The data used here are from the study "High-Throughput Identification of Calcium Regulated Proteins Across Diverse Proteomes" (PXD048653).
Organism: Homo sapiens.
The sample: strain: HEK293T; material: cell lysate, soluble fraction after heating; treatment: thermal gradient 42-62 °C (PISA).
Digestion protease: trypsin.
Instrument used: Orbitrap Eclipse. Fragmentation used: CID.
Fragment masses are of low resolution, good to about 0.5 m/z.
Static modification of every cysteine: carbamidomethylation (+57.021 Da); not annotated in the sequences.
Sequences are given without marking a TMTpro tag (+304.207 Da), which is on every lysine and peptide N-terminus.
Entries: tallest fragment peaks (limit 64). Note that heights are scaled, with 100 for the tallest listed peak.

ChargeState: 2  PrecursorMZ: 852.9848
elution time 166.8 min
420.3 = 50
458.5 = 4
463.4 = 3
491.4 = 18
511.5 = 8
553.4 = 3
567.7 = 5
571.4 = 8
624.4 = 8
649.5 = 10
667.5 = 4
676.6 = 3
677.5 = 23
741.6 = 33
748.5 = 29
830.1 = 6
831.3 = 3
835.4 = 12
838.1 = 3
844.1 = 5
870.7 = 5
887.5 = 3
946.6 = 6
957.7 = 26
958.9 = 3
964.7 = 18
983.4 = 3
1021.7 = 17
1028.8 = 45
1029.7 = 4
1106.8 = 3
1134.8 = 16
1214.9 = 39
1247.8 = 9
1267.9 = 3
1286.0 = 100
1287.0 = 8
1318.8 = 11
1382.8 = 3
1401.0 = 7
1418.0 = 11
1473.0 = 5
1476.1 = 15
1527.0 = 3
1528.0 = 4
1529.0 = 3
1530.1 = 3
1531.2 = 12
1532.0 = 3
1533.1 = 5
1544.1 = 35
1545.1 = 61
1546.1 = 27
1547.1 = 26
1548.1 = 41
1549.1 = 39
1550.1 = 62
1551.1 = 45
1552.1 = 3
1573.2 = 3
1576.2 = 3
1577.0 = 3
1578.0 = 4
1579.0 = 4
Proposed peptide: DAWASEGLLAVLR
Probability correct: 99%
Formula: C71[13C]7H126N18[15N]2O22
Theoretical neutral mass: 1703.9531 Da
Error: +1.1 ppm
Intensity explained: 55%
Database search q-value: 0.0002
Protein: RCC1 domain-containing protein 1 (RCCD1, A6NED2)
Residues: 75-87
Organism: Homo sapiens
Order taken from the database: none
Annotated peaks: 420.3 -> b1 | 458.5 -> y4 | 463.4 -> a2 | 491.4 -> b2 | 553.4 -> y5-18 | 571.4 -> y5 | 649.5 -> a3 | 667.5 -> y6-17 | 677.5 -> b3 | 741.6 -> y7 | 748.5 -> b4 | 835.4 -> b5 | 844.1 -> precursor-18(2+) | 870.7 -> y8 | 946.6 -> b6-18 | 957.7 -> y9 | 958.9 -> y9 13C | 964.7 -> b6 | 1021.7 -> b7 | 1028.8 -> y10 | 1029.7 -> y10 13C | 1106.8 -> a8 | 1134.8 -> b8 | 1214.9 -> y11 | 1247.8 -> b9 | 1267.9 -> y12-18 | 1286.0 -> y12 | 1287.0 -> y12 13C | 1318.8 -> b10 | 1418.0 -> b11 | 1531.2 -> b12